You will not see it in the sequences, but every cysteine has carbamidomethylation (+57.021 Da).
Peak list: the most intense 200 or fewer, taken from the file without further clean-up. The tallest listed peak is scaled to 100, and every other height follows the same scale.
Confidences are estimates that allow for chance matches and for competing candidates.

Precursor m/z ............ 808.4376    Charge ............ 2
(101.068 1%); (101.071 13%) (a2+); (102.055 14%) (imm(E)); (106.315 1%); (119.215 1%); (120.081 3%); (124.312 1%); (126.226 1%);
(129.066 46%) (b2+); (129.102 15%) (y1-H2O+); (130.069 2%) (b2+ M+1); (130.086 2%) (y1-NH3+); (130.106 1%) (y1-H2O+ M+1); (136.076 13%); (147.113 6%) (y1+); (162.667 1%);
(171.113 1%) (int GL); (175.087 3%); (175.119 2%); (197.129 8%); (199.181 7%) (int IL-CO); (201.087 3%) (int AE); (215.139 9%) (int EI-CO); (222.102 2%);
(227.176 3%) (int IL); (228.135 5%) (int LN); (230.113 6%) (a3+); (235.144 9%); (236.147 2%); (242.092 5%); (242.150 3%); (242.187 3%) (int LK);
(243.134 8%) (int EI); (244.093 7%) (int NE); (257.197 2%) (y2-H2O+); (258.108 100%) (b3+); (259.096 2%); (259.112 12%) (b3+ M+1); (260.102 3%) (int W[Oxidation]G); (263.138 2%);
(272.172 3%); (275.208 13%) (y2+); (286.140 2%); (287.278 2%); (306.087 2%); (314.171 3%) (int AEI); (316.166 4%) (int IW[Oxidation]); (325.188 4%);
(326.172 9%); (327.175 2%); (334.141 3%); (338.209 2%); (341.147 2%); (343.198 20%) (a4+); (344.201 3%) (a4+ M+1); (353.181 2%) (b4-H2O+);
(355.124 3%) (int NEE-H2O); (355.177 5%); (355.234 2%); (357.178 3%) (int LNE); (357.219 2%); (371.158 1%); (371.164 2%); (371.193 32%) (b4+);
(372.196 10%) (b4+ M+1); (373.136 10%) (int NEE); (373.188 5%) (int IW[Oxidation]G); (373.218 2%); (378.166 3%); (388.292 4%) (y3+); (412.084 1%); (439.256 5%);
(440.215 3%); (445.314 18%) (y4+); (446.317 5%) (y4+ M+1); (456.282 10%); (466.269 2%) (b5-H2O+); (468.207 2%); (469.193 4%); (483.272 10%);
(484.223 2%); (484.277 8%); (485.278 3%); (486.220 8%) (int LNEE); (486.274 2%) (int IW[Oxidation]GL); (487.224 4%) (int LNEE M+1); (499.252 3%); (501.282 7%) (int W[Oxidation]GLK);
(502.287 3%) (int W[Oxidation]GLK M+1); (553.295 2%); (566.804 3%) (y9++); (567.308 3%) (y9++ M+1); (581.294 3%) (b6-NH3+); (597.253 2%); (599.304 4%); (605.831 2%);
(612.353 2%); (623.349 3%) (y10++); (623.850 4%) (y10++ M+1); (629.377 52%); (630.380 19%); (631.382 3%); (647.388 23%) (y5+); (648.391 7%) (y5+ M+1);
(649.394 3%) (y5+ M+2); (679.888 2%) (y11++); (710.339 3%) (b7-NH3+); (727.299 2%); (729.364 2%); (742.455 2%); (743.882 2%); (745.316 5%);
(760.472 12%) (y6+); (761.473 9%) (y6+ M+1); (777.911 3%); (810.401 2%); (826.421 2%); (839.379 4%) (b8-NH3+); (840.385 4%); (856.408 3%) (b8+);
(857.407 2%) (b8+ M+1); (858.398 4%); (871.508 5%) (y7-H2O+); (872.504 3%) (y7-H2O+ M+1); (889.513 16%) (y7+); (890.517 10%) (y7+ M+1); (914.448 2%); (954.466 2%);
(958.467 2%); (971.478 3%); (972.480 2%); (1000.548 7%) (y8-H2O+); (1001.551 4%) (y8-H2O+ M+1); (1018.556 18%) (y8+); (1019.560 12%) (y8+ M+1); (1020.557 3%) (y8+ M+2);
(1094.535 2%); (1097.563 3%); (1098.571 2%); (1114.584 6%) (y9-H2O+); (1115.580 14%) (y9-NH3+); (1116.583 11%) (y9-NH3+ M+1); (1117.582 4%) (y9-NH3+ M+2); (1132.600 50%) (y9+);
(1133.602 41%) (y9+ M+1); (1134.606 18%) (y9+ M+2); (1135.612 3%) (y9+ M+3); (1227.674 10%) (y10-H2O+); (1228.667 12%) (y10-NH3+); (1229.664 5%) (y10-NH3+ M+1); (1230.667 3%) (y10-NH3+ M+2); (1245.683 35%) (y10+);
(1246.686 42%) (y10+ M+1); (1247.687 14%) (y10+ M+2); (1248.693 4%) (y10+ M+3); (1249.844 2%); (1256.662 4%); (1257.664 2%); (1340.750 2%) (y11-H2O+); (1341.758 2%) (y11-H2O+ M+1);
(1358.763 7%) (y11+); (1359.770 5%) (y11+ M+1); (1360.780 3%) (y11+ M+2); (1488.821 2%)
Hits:
- GAEILNEEIW[Oxidation]GLKK (0.90)
Chemical formula: C73H118N18O23
Monoisotopic mass: 1614.8617 Da
Backbone bonds with an ion: 12 of 13
Organism: Prevotella intermedia
Neutral mass: 1614.861 Da
Order taken from the database: G1-A2

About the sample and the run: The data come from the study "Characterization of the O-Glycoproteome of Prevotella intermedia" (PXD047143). Biological source: Prevotella intermedia ATCC 25611 = DSM 20706. Sample conditions: strain: ATCC 25611. Cleaved with trypsin. Instrument | Orbitrap Fusion Lumos.